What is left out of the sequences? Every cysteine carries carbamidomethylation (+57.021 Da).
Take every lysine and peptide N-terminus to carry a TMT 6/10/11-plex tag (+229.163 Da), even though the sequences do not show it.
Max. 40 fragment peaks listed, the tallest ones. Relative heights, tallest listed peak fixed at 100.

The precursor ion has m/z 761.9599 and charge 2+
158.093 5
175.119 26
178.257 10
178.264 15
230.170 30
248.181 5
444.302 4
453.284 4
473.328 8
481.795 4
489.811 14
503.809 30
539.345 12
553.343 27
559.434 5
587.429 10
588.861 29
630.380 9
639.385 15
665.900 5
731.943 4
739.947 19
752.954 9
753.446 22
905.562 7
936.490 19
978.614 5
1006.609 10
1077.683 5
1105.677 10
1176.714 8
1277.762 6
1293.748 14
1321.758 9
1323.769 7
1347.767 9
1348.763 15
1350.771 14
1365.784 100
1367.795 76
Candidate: KGFNTVATAR (prob. 0.99)
Formula: C62[13C]8H117N17[15N]2O18
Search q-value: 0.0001
Matched peaks:
ion	m/z
y1	175.119
y9	936.490
b1	587.429
b4	905.562
b5	1006.609
b5^2+	503.809
b6	1105.677
b6^2+	553.343
b7	1176.714
b7^2+	588.861
b8	1277.762
b8^2+	639.385
y1-NH3	158.093
b8-H2O^2+	630.380
b9-H2O^2+	665.900
a1	559.434
a5	978.614
a6	1077.683
p-H2O^2+	752.954
p-NH3^2+	753.446
cleaved tag	230.170

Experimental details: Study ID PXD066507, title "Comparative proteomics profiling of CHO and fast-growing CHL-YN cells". Sample species: Cricetulus griseus. Digestion protease: trypsin. Instrument: Orbitrap Fusion Lumos, HCD.